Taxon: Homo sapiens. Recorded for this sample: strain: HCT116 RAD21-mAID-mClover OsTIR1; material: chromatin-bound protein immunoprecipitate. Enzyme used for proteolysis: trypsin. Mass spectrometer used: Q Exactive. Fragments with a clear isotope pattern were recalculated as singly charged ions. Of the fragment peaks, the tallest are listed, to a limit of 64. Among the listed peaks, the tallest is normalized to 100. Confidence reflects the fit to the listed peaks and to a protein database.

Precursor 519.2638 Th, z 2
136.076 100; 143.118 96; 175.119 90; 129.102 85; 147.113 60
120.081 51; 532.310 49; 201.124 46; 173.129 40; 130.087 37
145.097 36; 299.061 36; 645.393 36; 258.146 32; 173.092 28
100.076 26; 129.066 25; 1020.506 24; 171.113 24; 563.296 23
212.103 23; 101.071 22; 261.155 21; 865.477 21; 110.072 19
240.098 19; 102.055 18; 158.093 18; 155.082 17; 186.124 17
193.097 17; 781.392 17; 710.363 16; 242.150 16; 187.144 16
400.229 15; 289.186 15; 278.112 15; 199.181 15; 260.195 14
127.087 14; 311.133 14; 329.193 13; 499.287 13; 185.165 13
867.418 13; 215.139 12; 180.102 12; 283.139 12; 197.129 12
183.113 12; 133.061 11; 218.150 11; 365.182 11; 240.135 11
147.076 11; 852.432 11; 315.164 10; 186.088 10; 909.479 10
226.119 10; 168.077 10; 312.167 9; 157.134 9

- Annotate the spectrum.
  175.119 -> y1, 329.193 -> y3, 400.229 -> y4, 563.296 -> y5, 710.363 -> y6, 781.392 -> y7, 852.432 -> y8, 186.088 -> b2, 312.167 -> y3-NH3, 168.077 -> b2-H2O, 240.098 -> b3-NH3, 311.133 -> b4-NH3, 101.071 -> a1, 158.093 -> a2, 226.119 -> APG internal, 120.081 -> F immonium, 136.076 -> Y immonium

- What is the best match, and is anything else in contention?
  QGAAFYAPGR
Probability: 99%

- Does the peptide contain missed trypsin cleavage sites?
  No.

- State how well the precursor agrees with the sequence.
  Expected m/z 519.2618; deviation +3.9 ppm.

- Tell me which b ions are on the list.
  b2.